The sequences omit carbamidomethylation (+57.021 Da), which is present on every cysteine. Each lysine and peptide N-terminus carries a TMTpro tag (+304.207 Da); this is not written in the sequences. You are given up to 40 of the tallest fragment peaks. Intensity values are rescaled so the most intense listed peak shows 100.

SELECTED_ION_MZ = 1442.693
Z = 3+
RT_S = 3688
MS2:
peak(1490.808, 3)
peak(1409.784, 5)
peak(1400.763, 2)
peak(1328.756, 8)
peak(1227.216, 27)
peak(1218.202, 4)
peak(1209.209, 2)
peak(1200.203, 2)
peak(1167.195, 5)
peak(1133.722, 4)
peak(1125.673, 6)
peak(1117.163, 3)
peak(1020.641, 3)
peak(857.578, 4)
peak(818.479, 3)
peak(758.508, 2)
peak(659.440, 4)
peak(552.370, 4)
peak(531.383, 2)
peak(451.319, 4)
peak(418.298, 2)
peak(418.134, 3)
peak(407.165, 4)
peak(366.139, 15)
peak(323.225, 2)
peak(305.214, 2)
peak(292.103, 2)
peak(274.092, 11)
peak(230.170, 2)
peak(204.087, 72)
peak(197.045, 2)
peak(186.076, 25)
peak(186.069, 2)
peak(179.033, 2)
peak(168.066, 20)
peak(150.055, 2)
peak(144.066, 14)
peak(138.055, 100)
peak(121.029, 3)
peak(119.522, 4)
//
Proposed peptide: LLQVVYLHSNN[Glycan:HexNAc4Hex6NeuAc1]ITK
Reliability: 0.90
Chemical formula: C170[13C]14H303N27[15N]4O85
Theoretical neutral mass: 4325.0691 Da
Matched intensity: 89%
Bond coverage: 9 of 13
Source protein: Biglycan (BGN, P21810)
Precursor neutral mass: 4325.057 Da
Order not fixed by the main ion series: H8-I12
What each peak is: y1 +K at 451.319 | y2 +T at 552.370 | b1 +L at 418.298 | b2 +L at 531.383 | b3 +Q at 659.440 | b4 +V at 758.508 | b5 +V at 857.578 | b6 +Y at 1020.641 | b7 +L at 1133.722 | oxonium HexNAc fragment at 138.055 | oxonium HexNAc fragment at 144.066 | oxonium HexNAc-2H2O at 168.066 | oxonium HexNAc-H2O at 186.076 | oxonium HexNAc at 204.087 | oxonium NeuAc-H2O at 274.092 | oxonium NeuAc at 292.103 | oxonium HexHexNAc at 366.139 | Y1^3+ at 818.479 | Y0^2+ at 1125.673 | Y1^2+ at 1227.216 | Y2^2+ at 1328.756 | Y3^2+ at 1409.784 | Y4^2+ at 1490.808 | tag ion at 305.214

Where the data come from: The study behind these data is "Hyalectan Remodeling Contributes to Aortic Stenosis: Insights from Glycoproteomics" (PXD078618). Biological source: Homo sapiens. Conditions of this sample: material: aortic valve leaflet; extract: guanidine HCl extract, glycopeptide enriched (HILIC-Z); multiplexed groups: control valve, noncalcified and calcified regions of diseased valve, pooled reference. The digesting enzyme was trypsin. Instrument used: Orbitrap Ascend. Fragmentation used: HCD.